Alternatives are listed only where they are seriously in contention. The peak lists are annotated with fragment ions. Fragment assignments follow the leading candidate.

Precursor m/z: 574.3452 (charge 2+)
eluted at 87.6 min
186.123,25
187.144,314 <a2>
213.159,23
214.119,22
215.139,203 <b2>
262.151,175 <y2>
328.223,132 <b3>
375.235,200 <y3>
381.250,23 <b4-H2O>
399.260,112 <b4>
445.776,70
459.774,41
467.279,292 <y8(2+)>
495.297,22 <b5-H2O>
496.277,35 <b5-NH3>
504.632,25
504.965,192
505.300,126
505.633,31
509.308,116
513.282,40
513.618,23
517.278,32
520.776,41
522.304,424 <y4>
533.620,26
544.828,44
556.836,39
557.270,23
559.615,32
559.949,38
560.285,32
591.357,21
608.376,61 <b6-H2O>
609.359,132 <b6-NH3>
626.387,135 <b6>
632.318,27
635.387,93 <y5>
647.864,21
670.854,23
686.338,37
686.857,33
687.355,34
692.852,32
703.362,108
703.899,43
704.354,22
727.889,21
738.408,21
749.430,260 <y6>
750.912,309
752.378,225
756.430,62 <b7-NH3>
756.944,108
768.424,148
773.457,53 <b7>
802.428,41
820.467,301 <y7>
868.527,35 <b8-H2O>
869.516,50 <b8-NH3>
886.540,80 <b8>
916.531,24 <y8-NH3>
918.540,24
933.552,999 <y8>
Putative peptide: TILANIFISR
Confidence: 0.99
PTMs: none
Calculated mass: 1146.6761 Da
Matched intensity: 64%
Cleavages seen: 7 of 9
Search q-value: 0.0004
Precursor neutral mass: 1146.676 Da

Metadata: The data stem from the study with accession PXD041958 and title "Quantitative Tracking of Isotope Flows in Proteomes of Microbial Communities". Protein cleavage by trypsin. Acquisition: CID on LTQ Orbitrap Velos.